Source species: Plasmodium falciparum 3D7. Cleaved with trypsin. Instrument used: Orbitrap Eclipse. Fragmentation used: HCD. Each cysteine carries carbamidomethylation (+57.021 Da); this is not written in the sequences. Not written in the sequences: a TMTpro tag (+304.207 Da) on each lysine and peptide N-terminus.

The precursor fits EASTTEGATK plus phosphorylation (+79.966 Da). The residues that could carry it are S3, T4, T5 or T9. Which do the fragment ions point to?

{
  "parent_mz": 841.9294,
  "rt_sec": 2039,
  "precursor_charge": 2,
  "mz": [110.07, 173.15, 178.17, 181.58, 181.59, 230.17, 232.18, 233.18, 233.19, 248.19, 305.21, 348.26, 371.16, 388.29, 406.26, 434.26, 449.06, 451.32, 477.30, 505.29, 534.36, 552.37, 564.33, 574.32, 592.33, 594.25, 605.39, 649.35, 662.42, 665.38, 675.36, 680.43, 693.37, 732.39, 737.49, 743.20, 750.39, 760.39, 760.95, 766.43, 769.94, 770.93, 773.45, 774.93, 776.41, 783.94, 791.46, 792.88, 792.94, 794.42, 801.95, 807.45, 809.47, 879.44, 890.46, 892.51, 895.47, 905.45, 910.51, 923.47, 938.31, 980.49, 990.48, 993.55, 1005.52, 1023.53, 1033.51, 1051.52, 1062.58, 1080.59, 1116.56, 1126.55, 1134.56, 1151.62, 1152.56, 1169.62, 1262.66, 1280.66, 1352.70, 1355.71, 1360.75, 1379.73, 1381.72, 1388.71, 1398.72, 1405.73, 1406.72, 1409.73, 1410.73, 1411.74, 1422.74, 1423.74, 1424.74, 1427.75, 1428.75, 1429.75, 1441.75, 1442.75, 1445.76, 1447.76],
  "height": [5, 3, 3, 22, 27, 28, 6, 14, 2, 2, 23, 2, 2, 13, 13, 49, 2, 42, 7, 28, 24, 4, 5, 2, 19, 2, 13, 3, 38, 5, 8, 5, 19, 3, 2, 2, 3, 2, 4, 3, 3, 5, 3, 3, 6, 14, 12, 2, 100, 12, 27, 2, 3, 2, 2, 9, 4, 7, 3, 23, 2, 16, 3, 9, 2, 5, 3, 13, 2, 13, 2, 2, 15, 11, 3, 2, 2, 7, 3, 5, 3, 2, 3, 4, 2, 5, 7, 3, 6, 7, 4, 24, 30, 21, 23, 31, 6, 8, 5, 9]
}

The signal assigned to b6+ at 923.47, b7+ at 980.49 and b8+ at 1051.52 is compatible with T9 and not with T5. Looking at b4+ at 693.37, b6+ at 923.47 and b7+ at 980.49, the match is with T9, not with T4. Take b3+ at 592.33, b4+ at 693.37 and b6+ at 923.47: this evidence fits T9 and not S3. The peptide is EASTTEGAT(ph)K; the site is T9.

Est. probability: 99%
Assigned peaks: intact tag at 305.21 | a1+ at 406.26 | b1+ at 434.26 | y1+ at 451.32 | a2+ at 477.30 | b2+ at 505.29 | y2-H3PO4+ at 534.36 | a3+ at 564.33 | b3-H2O+ at 574.32 | b3+ at 592.33 | y3-H3PO4+ at 605.39 | y4-H3PO4+ at 662.42 | a4+ at 665.38 | b4-H2O+ at 675.36 | b4+ at 693.37 | y4+ at 760.39 | a5+ at 766.43 | b5-H2O+ at 776.41 | y5-H3PO4+ at 791.46 | prec-H3PO4++ at 792.94 | b5+ at 794.42 | y6-H3PO4+ at 892.51 | a6+ at 895.47 | b6-H2O+ at 905.45 | b6+ at 923.47 | b7+ at 980.49 | y6+ at 990.48 | y7-H3PO4+ at 993.55 | a8+ at 1023.53 | b8-H2O+ at 1033.51 | b8+ at 1051.52 | y8-H3PO4+ at 1080.59 | b9-H3PO4+ at 1134.56 | y9-H3PO4+ at 1151.62